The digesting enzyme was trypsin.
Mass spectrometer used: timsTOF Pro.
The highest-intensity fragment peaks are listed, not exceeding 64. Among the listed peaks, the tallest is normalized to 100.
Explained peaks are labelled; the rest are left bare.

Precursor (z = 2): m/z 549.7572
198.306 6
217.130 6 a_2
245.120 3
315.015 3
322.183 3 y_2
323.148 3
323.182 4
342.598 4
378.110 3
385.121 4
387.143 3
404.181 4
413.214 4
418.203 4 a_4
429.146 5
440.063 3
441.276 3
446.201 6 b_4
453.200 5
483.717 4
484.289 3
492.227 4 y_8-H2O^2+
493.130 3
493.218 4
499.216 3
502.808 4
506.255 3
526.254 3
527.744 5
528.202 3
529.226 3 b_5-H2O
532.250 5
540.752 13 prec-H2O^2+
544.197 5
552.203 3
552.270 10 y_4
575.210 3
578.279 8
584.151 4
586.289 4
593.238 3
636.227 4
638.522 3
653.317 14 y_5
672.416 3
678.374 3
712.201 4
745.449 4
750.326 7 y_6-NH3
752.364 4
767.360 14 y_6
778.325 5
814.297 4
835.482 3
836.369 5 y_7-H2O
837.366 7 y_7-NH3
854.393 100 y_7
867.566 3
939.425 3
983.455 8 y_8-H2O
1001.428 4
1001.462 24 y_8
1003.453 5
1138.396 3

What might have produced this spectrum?
PFSNTTEFR
Posterior probability: 99%
Close rivals: none found

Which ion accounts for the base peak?
At m/z 854.393: y_7, corresponding to the last 7 residues (SNTTEFR), charge 1+.